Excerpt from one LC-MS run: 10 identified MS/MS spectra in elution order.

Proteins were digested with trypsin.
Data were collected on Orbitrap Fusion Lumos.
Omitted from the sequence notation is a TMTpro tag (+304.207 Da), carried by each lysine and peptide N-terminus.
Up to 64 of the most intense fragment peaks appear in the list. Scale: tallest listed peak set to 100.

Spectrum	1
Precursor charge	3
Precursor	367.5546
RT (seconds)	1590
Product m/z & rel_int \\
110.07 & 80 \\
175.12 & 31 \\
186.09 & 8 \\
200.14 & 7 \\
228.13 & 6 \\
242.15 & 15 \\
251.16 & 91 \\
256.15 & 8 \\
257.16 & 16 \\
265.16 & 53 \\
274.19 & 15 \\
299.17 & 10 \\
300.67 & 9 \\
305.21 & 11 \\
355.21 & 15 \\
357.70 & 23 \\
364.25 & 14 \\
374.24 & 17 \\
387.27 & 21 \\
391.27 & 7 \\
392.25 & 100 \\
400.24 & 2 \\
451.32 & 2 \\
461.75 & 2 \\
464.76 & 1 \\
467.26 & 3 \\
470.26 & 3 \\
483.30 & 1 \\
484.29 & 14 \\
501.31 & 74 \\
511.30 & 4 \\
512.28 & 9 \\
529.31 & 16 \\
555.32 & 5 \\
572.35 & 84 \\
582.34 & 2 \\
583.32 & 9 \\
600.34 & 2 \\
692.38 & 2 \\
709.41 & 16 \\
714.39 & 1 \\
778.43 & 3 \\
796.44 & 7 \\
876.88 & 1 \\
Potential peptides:
1. SHANIVR: secure, 99%
Neutral mass: 1099.642 Da
Annotation: immonium H = 110.07 | y1 = 175.12 | int(AN) = 186.09 | int(NI-CO) = 200.14 | int(NI) = 228.13 | y4 2+ = 251.16 | b2-H2O 2+ = 256.15 | y2-NH3 = 257.16 | b2 2+ = 265.16 | y2 = 274.19 | int(ANI) = 299.17 | b3 2+ = 300.67 | intact tag = 305.21 | y6 2+ = 355.21 | b4 2+ = 357.70 | a1 = 364.25 | y3 = 387.27 | b1 = 392.25 | y4-H2O = 483.30 | y4-NH3 = 484.29 | y4 = 501.31 | b2-H2O = 511.30 | b2 = 529.31 | y5-NH3 = 555.32 | y5 = 572.35 | b3 = 600.34 | y6-NH3 = 692.38 | y6 = 709.41 | b4 = 714.39

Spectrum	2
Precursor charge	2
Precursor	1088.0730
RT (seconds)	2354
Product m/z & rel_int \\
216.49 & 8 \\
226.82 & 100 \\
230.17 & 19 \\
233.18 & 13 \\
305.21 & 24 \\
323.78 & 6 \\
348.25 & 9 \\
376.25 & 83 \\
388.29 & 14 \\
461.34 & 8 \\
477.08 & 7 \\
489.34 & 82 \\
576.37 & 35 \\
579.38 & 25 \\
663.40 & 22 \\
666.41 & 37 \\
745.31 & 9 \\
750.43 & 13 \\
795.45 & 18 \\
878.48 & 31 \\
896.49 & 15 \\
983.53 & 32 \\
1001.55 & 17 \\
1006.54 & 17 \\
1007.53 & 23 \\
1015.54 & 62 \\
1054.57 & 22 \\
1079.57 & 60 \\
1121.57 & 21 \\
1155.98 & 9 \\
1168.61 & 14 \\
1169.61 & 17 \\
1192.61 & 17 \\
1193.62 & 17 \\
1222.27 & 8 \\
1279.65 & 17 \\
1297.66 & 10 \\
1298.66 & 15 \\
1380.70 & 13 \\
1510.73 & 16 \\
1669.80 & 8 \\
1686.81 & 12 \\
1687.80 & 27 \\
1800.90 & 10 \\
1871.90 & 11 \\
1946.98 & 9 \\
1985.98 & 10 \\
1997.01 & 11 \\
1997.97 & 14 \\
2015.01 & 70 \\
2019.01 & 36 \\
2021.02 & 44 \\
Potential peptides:
1. AISSSQENASTESKQ: secure, 99%
Neutral mass: 2174.131 Da
Annotation: intact tag = 305.21 | a1 = 348.25 | b1 = 376.25 | a2 = 461.34 | b2 = 489.34 | b3 = 576.37 | y2 = 579.38 | b4 = 663.40 | y3 = 666.41 | b5 = 750.43 | y4 = 795.45 | b6 = 878.48 | y5 = 896.49 | y6 = 983.53 | b7 = 1007.53 | y7 = 1054.57 | precursor-NH3 2+ = 1079.57 | b8 = 1121.57 | y8 = 1168.61 | y8 M+1 = 1169.61 | b9 = 1192.61 | b9 M+1 = 1193.62 | b10 = 1279.65 | y9 = 1297.66 | y9 M+1 = 1298.66 | b11 = 1380.70 | y13-NH3 = 1669.80 | y13 = 1686.81

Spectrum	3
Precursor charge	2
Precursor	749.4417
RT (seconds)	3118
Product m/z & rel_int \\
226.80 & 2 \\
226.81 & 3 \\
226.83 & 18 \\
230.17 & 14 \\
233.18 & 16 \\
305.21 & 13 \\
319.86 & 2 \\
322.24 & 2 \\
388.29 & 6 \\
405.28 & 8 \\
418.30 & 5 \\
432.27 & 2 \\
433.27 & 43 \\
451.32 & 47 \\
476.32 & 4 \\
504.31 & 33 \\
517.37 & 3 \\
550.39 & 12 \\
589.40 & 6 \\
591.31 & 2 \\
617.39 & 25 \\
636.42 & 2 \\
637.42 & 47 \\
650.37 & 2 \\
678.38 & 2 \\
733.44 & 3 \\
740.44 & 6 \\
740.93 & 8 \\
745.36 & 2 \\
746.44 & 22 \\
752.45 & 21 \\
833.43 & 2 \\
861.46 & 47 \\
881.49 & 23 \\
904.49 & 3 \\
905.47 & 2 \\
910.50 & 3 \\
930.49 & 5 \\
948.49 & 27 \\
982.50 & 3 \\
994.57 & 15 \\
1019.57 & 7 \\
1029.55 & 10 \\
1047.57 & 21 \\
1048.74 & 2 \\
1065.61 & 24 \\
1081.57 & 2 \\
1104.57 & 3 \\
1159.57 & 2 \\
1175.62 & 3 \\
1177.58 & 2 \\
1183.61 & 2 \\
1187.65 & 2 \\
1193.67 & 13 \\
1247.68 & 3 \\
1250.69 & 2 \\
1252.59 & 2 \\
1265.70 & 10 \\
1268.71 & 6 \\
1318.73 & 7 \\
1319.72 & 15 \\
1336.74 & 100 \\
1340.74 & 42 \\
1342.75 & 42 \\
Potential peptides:
1. QALEDSVK: secure, 99%
Neutral mass: 1496.869 Da
Annotation: intact tag = 305.21 | a1 = 405.28 | b1 = 433.27 | y1 = 451.32 | a2 = 476.32 | b2 = 504.31 | y2 = 550.39 | a3 = 589.40 | b3 = 617.39 | y3 = 637.42 | precursor-H2O 2+ = 740.44 | precursor-NH3 2+ = 740.93 | b4 = 746.44 | y4 = 752.45 | b5 = 861.46 | y5 = 881.49 | b6-H2O = 930.49 | b6 = 948.49 | y6 = 994.57 | a7 = 1019.57 | b7-H2O = 1029.55 | b7 = 1047.57 | y7 = 1065.61

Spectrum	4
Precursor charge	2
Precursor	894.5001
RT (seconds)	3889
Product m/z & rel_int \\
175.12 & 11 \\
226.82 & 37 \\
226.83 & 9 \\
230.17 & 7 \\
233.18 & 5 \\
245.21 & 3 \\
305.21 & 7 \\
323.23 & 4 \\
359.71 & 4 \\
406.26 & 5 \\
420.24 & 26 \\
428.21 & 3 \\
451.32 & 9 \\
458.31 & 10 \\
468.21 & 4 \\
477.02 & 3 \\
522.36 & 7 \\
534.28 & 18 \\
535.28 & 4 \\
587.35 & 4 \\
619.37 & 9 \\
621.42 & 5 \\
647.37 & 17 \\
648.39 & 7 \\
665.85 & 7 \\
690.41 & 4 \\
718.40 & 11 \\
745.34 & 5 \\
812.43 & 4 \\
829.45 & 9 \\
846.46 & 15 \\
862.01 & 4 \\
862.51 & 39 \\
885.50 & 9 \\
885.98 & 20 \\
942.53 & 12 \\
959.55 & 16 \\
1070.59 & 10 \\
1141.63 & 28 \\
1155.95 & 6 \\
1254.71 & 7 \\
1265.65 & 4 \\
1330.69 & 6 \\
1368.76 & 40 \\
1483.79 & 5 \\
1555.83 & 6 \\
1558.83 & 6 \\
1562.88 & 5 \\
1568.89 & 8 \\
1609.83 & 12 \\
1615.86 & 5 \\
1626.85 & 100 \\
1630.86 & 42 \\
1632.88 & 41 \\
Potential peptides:
1. DNIAQLNQEIAVR: secure, 99%
Neutral mass: 1786.986 Da
Annotation: y1 = 175.12 | intact tag = 305.21 | b1 = 420.24 | y4 = 458.31 | b2 = 534.28 | y5 = 587.35 | a3 = 619.37 | b3 = 647.37 | a4 = 690.41 | b4 = 718.40 | y7-NH3 = 812.43 | y7 = 829.45 | b5 = 846.46 | precursor-H2O 2+ = 885.50 | precursor-NH3 2+ = 885.98 | y8 = 942.53 | b6 = 959.55 | y9 = 1070.59 | y10 = 1141.63 | y11 = 1254.71 | b9 = 1330.69 | y12 = 1368.76

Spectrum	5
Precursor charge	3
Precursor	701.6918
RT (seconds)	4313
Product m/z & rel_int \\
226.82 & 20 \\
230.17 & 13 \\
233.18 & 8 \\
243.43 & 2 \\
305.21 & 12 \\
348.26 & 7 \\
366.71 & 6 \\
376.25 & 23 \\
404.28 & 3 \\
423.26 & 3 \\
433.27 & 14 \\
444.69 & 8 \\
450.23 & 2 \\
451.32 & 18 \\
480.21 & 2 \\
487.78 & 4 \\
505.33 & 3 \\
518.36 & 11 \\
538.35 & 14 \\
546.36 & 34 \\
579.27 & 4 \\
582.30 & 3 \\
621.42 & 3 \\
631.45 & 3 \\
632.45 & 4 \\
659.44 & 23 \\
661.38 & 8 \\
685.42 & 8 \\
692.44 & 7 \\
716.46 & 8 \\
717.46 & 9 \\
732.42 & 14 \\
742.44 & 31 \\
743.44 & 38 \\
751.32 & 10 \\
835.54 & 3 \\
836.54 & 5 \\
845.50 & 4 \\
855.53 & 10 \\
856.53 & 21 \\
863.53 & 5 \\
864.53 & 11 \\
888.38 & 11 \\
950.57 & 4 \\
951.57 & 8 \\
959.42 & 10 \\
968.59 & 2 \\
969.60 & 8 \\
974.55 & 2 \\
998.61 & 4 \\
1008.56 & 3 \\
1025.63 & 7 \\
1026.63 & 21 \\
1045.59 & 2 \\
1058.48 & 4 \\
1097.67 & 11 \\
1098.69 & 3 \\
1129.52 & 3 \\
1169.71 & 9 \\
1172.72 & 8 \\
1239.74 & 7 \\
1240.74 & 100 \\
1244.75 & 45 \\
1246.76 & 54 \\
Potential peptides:
1. GVAEAIEAVAHGDESTSR: probable, 90%
Neutral mass: 2102.054 Da
Annotation: intact tag = 305.21 | y8 2+ = 444.69 | y4 = 450.23 | y9 2+ = 480.21 | y5 = 579.27 | b4 = 661.38 | b5 = 732.42 | y7 = 751.32 | b6 = 845.50 | y8 = 888.38 | y9 = 959.42 | b7 = 974.55 | b8 = 1045.59 | y10 = 1058.48 | y11 = 1129.52
Probable second peptide in the scan: AGLIGFSK (2+), giving b2 = 433.27 | y1 = 451.32 | y2 = 538.35 | b3 = 546.36 | b4 = 659.44 | y3 = 685.42 | b5 = 716.46 | y4 = 742.44 | y5 = 855.53 | b6 = 863.53 | b7 = 950.57 | y7 = 1025.63

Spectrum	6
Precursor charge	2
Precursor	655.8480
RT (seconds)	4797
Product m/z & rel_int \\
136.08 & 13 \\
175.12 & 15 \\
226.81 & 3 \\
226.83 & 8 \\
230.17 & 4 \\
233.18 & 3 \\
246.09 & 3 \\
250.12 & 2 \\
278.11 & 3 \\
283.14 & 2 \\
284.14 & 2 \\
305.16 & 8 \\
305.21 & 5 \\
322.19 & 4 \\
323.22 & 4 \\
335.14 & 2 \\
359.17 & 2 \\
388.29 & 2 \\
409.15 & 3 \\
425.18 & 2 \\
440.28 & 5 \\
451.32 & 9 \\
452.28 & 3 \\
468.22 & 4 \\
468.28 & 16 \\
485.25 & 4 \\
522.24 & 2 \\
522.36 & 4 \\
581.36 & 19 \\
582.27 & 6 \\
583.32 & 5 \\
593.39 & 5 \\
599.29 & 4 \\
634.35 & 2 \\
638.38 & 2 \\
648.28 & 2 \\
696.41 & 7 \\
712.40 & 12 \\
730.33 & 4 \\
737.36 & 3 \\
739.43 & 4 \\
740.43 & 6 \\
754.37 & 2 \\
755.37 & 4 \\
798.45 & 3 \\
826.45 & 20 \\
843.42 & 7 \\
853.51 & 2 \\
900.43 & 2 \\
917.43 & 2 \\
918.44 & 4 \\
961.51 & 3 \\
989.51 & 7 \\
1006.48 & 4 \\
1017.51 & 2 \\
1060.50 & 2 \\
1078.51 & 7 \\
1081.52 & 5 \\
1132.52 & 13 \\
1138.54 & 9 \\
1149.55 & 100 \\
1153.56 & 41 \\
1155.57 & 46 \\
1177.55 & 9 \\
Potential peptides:
1. YLMNYFR: secure, 99%
Neutral mass: 1309.681 Da
Annotation: immonium Y = 136.08 | y1 = 175.12 | y2-NH3 = 305.16 | intact tag = 305.21 | y2 = 322.19 | int(LMN) = 359.17 | int(MNY) = 409.15 | int(NYF) = 425.18 | a1 = 440.28 | y3-NH3 = 468.22 | b1 = 468.28 | y3 = 485.25 | int(LMNY) = 522.24 | b2 = 581.36 | y4-NH3 = 582.27 | y4 = 599.29 | b3 = 712.40 | y5 = 730.33 | a4 = 798.45 | b4 = 826.45 | y6 = 843.42 | a5 = 961.51 | b5 = 989.51

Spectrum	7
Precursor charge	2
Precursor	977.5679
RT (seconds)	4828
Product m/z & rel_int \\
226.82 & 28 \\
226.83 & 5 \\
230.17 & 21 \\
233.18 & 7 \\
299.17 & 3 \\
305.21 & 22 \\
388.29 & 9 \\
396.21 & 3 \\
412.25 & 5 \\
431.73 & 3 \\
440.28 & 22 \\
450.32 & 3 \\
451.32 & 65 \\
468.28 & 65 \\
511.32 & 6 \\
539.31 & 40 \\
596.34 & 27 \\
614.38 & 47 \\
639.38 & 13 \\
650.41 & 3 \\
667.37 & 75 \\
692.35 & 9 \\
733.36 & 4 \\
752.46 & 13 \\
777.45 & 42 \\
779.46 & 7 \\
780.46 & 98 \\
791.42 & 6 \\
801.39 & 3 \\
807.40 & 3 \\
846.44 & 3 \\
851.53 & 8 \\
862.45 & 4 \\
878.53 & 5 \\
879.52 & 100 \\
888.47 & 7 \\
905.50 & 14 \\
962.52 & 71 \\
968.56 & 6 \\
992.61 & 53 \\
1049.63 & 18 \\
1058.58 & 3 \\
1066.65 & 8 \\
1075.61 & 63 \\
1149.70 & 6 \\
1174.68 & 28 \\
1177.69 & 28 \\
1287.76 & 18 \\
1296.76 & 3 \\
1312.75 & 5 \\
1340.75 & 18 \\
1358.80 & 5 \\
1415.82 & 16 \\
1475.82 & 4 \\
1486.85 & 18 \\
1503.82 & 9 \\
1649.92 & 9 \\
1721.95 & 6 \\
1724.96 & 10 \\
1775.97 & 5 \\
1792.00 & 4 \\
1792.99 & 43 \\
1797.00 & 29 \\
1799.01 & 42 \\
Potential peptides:
1. YAGALVLGQYYK: secure, 99%
Neutral mass: 1953.121 Da
Annotation: int(LGQ) = 299.17 | intact tag = 305.21 | a1 = 440.28 | y1 = 451.32 | b1 = 468.28 | a2 = 511.32 | b2 = 539.31 | b3 = 596.34 | y2 = 614.38 | a4 = 639.38 | b4 = 667.37 | a5 = 752.46 | y3 = 777.45 | b5 = 780.46 | a6 = 851.53 | b6 = 879.52 | y4-NH3 = 888.47 | y4 = 905.50 | y5 = 962.52 | precursor-H2O 2+ = 968.56 | b7 = 992.61 | b8 = 1049.63 | y6-NH3 = 1058.58 | y6 = 1075.61 | a9 = 1149.70 | y7 = 1174.68 | b9 = 1177.69 | y8 = 1287.76 | a10 = 1312.75 | b10 = 1340.75 | y9 = 1358.80 | y10 = 1415.82 | a11 = 1475.82 | y11 = 1486.85 | b11 = 1503.82

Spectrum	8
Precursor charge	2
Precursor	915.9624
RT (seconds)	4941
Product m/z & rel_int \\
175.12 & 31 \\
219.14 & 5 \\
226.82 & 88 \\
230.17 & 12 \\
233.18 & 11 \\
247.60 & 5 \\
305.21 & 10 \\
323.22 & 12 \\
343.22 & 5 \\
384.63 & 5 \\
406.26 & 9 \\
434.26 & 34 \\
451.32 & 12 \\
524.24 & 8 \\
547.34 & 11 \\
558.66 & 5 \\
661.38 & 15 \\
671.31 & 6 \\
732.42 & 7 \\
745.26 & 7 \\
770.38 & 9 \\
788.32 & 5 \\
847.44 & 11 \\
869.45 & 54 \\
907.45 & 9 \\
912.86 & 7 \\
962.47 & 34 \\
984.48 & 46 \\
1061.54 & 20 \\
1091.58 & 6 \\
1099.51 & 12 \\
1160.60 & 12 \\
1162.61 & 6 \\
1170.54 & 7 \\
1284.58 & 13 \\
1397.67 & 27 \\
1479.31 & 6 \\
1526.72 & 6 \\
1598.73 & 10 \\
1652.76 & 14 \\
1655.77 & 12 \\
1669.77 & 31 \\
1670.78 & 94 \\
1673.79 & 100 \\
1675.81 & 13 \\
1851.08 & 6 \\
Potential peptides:
1. ELNADDVVFSFDR: secure, 99%
Neutral mass: 1829.910 Da
Annotation: y1 = 175.12 | intact tag = 305.21 | a1 = 406.26 | b1 = 434.26 | y4 = 524.24 | b2 = 547.34 | b3 = 661.38 | y5 = 671.31 | b4 = 732.42 | y6 = 770.38 | b5 = 847.44 | y7 = 869.45 | precursor-NH3 2+ = 907.45 | b6 = 962.47 | y8 = 984.48 | b7 = 1061.54 | y9 = 1099.51 | b8 = 1160.60 | y10 = 1170.54 | y11 = 1284.58 | y12 = 1397.67

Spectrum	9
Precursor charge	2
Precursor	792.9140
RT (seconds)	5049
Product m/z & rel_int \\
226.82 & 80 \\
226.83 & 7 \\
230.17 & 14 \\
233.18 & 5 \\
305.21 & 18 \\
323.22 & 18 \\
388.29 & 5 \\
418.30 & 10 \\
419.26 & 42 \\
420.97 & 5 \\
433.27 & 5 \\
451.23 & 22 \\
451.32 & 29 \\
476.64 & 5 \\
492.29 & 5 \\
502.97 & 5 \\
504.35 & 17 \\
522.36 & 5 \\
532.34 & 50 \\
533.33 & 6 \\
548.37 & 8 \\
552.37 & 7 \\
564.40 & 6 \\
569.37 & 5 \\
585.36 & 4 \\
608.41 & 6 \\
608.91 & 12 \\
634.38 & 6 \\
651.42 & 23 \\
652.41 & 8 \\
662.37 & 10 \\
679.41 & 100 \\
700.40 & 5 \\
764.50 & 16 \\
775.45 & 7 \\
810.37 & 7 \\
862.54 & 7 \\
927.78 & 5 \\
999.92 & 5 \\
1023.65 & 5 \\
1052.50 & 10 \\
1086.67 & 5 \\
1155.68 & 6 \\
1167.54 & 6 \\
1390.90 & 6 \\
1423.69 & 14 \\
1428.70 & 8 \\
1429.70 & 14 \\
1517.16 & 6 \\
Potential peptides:
1. IDEIPFDFER: probable, 90%
Neutral mass: 1583.813 Da
Annotation: intact tag = 305.21 | b1 = 418.30 | y3 = 451.23 | b2 = 533.33 | a3 = 634.38 | b3 = 662.37 | b4 = 775.45 | y6 = 810.37 | y8 = 1052.50 | y9 = 1167.54

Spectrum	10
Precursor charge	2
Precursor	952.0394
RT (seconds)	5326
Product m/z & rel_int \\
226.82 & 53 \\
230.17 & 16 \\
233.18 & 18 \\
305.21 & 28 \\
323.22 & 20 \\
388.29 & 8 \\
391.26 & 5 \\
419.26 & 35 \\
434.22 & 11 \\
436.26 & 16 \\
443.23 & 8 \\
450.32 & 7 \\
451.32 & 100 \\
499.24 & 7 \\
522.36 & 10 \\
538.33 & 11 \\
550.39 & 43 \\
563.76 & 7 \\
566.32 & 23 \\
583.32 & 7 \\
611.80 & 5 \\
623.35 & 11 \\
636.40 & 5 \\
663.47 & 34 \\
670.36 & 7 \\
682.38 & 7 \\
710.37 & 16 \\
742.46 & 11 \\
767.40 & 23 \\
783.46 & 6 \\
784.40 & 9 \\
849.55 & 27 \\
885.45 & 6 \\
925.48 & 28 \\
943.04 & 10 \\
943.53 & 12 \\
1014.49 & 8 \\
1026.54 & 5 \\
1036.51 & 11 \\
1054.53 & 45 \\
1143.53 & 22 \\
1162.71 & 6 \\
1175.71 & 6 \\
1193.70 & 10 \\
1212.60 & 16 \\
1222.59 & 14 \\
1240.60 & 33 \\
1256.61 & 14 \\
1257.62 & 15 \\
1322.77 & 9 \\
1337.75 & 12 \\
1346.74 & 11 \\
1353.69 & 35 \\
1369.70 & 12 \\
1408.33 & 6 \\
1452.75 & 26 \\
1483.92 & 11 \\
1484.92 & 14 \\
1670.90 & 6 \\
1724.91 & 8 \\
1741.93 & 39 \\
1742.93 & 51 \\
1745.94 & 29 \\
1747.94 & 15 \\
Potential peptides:
1. NFGSGWTWLVK: secure, 99%
Neutral mass: 1902.064 Da
Annotation: intact tag = 305.21 | a1 = 391.26 | b1 = 419.26 | y1 = 451.32 | a2 = 538.33 | y2 = 550.39 | b2 = 566.32 | b3 = 623.35 | y3 = 663.47 | a4 = 682.38 | b4 = 710.37 | b5 = 767.40 | y4 = 849.55 | precursor-H2O 2+ = 943.04 | precursor-NH3 2+ = 943.53 | a7 = 1026.54 | b7-H2O = 1036.51 | b7 = 1054.53 | y7 = 1193.70 | a8 = 1212.60 | b8-H2O = 1222.59 | b8 = 1240.60 | y9 = 1337.75 | b9 = 1353.69 | b10 = 1452.75